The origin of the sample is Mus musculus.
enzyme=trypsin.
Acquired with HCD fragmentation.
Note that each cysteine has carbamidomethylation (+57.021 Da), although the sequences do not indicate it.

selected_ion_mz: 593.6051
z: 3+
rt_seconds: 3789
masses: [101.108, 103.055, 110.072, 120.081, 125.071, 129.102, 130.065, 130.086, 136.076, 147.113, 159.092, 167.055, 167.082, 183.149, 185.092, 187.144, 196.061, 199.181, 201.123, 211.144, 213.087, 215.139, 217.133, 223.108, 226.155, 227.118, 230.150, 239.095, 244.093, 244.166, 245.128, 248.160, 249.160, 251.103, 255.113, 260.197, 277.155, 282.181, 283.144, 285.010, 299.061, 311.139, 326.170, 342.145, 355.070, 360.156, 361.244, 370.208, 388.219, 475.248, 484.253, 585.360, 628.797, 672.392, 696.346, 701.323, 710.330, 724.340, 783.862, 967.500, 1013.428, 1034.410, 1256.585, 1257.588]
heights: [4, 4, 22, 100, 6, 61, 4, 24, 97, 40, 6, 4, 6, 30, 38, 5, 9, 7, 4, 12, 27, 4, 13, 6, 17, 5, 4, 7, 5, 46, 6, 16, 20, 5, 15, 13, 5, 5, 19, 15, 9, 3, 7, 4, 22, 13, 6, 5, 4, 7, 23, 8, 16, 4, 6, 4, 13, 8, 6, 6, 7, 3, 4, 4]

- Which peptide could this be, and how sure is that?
  DPFYSSDFRFEGSPK
Posterior probability: 0.99

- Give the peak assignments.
  imm K at 101.108 | imm F at 120.081 | y1-H2O at 129.102 | y1-NH3 at 130.086 | imm Y at 136.076 | y1 at 147.113 | a2 at 185.092 | b2 at 213.087 | int. PF-CO at 217.133 | int. YS-CO at 223.108 | y2-H2O at 226.155 | y2 at 244.166 | int. PF at 245.128 | int. YS at 251.103 | int. FY-CO at 283.144 | int. FY at 311.139 | b3-H2O at 342.145 | b3 at 360.156 | y4-H2O at 370.208 | y4 at 388.219 | y8-H2O++ at 475.248 | y8++ at 484.253 | y11++ at 628.797 | y12-H2O++ at 701.323 | y12++ at 710.330 | y13++ at 783.862 | y8 at 967.500 | y11 at 1256.585 | y11 M+1 at 1257.588

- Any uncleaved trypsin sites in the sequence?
  It contains 1, located after R9.

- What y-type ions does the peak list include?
  y1, y2, y4, y8, y11, y12 and y13.

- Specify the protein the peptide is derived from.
  Calmin (Clmn, Q8C5W0), residues 441 to 455.

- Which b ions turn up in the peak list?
  b2 and b3.